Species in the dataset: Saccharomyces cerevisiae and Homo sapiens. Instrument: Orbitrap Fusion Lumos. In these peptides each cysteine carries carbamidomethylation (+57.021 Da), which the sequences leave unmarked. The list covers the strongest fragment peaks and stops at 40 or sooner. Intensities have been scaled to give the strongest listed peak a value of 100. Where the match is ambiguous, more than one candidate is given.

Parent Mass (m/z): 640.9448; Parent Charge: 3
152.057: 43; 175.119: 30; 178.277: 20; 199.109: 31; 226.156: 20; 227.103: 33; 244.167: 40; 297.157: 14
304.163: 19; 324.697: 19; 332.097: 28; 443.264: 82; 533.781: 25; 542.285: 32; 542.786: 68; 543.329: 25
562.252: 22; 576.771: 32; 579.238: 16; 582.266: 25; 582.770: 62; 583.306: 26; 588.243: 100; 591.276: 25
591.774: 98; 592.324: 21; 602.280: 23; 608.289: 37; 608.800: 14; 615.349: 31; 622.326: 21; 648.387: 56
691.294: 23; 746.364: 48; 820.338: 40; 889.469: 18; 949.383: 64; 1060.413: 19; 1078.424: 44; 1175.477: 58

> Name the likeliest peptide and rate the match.
KKS[+79.9663]GPPAPEEEEEEER
Confidence in the match: 0.99

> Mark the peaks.
175.119: y1 | 304.163: y2 | 562.252: y4 | 691.294: y5 | 820.338: y6 | 949.383: y7 | 1078.424: y8 | 1175.477: y9 | 588.243: y9++ | 746.364: b7 | 1060.413: y8-H2O | 579.238: y9-H2O++ | 648.387: b7-H3PO4 | 324.697: b7-H3PO4++ | 608.289: parent-H3PO4+++ | 199.109: int(PE-CO) | 227.103: int(PE)

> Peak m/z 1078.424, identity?
m/z: 1078.424 | Ion: y8 | Description: the last 8 residues (EEEEEEER), charge 1+

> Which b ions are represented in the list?
b7.